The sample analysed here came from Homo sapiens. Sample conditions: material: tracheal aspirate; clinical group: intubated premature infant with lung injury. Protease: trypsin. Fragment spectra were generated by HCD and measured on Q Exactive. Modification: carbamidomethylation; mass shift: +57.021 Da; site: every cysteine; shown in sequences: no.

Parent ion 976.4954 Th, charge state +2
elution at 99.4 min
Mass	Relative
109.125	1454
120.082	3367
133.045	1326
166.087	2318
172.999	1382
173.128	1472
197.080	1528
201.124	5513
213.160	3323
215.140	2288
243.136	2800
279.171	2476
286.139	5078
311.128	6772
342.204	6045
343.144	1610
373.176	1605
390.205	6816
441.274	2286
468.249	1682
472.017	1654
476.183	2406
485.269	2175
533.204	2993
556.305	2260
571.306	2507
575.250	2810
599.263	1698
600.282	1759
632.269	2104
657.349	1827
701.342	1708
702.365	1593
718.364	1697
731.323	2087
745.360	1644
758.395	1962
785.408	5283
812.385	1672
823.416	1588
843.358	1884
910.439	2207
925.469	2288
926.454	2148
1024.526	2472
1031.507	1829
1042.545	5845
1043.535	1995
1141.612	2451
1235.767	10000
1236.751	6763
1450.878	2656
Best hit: VLEVDTQGTVVCSLDGLF
Conf.: 99%
PTMs: only the fixed ones | Molecular formula: C85H138N20O30S | Calculated mass: 1950.9608 Da | Precursor mass error: +7.9 ppm | Bonds covered: 10 of 17 | Species: Homo sapiens | Observed mass: 1950.976 Da | Order not fixed by the main ion series: V1-L2, G8-V10, C12-G16
What each peak is: immonium F (120.082); immonium C(cam) (133.045); y1 (166.087); b2 (213.160); y2 (279.171); int LDG (286.139); b3 (342.204); int SLDG (373.176); b4 (441.274); int CSLD (476.183); b5 (556.305); b6 (657.349); b7 (785.408); y8 (910.439); b9-H2O (925.469); b9-NH3 (926.454); b10-H2O (1024.526); b10 (1042.545); b11 (1141.612)